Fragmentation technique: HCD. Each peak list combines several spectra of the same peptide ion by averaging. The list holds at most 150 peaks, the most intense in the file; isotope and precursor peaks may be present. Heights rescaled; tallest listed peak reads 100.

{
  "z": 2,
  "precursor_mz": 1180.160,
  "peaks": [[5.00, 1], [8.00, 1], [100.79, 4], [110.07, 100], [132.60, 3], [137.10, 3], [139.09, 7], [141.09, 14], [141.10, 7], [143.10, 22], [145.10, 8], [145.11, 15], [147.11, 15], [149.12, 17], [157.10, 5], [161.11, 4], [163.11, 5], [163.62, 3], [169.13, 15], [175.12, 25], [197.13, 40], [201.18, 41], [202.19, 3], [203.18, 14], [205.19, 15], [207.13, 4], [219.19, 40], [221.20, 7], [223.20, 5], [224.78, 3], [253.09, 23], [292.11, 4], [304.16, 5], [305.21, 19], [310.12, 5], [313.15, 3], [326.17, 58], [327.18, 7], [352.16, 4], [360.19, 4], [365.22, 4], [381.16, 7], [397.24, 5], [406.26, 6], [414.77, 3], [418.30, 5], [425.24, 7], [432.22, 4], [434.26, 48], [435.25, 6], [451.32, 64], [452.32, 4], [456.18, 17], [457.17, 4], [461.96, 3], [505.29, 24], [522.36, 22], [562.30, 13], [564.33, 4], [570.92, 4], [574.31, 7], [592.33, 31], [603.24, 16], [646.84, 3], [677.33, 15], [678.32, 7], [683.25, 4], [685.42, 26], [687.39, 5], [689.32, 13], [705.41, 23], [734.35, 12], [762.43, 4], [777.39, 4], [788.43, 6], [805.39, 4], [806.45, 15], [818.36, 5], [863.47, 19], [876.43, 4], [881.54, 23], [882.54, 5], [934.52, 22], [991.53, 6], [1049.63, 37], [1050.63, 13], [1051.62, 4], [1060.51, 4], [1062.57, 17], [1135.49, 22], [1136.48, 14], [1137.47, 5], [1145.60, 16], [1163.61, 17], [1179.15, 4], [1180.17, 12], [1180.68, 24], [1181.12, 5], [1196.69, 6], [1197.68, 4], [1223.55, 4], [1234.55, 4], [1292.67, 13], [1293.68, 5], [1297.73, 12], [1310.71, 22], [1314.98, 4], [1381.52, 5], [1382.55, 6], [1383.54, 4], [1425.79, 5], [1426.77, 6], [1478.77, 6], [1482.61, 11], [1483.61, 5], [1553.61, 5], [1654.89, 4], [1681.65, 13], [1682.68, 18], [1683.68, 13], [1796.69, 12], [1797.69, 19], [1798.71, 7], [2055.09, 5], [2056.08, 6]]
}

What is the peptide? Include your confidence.
[+304.2054]-EASLTGAGATFPAPVYAK[+304.2054]
ID confidence: 99%

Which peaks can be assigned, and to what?
305.21 → cleaved tag
360.19 → int(PVY)
365.22 → int(PAPV)
406.26 → a1
434.26 → b1
435.25 → b1 M+1
451.32 → y1
452.32 → y1 M+1
505.29 → b2
522.36 → y2
564.33 → a3
574.31 → b3-H2O
592.33 → b3
685.42 → y3
687.39 → b4-H2O
705.41 → b4
788.43 → b5-H2O
806.45 → b5
863.47 → b6
881.54 → y5
882.54 → y5 M+1
934.52 → b7
991.53 → b8
1049.63 → y7
1050.63 → y7 M+1
1051.62 → y7 M+2
1062.57 → b9
1145.60 → b10-H2O
1163.61 → b10
1180.17 → prec++
1180.68 → prec++ M+1
1196.69 → y8
1197.68 → y8 M+1
1292.67 → b11-H2O
1293.68 → b11-H2O M+1
1297.73 → y9
1310.71 → b11
1425.79 → y11
1426.77 → y11 M+1
1478.77 → b13
1654.89 → y14

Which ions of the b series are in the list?
b1, b2, b3, b4, b5, b6, b7, b8, b9, b10, b11 and b13.

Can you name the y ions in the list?
y1, y2, y3, y5, y7, y8, y9, y11 and y14.

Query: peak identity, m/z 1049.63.
At m/z 1049.63 the ion is y7, which denotes the last 7 residues (PAPVYAK), charge 1+.

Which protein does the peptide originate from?
Phosphate-binding protein PstS (pstS, P0AG82), residues 26 to 43.